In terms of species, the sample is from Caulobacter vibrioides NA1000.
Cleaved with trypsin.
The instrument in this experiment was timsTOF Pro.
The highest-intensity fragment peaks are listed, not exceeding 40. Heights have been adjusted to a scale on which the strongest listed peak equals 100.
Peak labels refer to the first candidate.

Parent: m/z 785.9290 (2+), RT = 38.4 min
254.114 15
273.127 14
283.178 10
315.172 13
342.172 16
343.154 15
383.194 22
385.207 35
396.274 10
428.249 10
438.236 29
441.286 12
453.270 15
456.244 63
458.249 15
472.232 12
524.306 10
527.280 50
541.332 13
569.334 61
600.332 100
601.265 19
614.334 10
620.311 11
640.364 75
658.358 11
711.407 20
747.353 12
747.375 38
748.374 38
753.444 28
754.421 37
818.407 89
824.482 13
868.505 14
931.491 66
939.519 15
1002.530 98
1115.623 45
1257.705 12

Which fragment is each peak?
600.33	y6+
747.38	y7+
818.41	y8+
931.49	y9+
1002.53	y10+
1115.62	y11+
1257.71	y13+
385.21	b4+
456.24	b5+
569.33	b6+
640.36	b7+
753.44	b8+
824.48	b9+
428.25	y4-H2O+
438.24	b5-H2O+
541.33	a6+
383.19	int. PGVE

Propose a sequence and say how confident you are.
ALEAALALAM[Oxidation]PGVEAK, 0.99

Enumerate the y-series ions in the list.
y6, y7, y8, y9, y10, y11 and y13.